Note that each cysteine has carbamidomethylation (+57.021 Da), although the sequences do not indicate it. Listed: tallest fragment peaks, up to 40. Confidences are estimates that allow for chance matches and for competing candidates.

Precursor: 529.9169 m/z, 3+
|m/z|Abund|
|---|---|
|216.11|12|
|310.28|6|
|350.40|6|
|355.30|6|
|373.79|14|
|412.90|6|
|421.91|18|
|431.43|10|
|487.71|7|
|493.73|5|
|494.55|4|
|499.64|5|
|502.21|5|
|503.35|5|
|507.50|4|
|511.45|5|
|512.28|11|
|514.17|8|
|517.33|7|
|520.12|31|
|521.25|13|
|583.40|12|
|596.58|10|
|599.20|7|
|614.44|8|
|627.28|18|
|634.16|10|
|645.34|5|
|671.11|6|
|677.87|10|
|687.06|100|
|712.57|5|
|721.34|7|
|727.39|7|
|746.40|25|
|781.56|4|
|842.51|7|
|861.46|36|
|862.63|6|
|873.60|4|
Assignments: 310.28 y2 +YK | 583.40 y4 +CI | 746.40 y5 +Y | 373.79 y5 2+ | 861.46 y6 +D | 431.43 y6 2+ | 687.06 y11 2+ | 216.11 b2 +SK | 614.44 b6 | 727.39 b7 +L | 842.51 b8 +D | 421.91 b8 2+ | 503.35 b9 2+ +Y | 721.34 b12 2+ +CIY | 677.87 y11-H2O 2+ | 355.30 b7-H2O 2+ | 862.63 y6 isotope
Best candidate: SKPGEDLDYCIYK, probability 99%
Mods: only the fixed ones
Chemical formula: C70H106N16O24S
Intensity explained: 61%
Backbone bonds with an ion: 7 of 12
From protein: Oxysterol-binding protein homolog 6 (OSH6, Q02201)
Organism: Saccharomyces cerevisiae
Measured neutral mass: 1586.729 Da
Residues the ladder does not order: S1-K2, P3-D6, C10-I11

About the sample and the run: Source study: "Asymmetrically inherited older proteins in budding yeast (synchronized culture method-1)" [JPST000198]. Biological source: Saccharomyces cerevisiae. The study looks for older proteins that are asymmetrically kept by budding yeast mother cells during division. Cells were synchronized in G1 with alpha-factor mating pheromone, then grown through one cycle while newly made proteins were labelled with a stable isotope amino acid. Mother and daughter cells were then separated and analysed in three datasets, each split into fractions. Experimental condition: material: mother cells; treatment: alpha-factor synchronization; time: one cell cycle after G1 release; fraction: fraction 4. The protein sample was treated with trypsin for digestion. Note that the instrument was LTQ Orbitrap. MS2 resolution: low (0.5 m/z tolerance).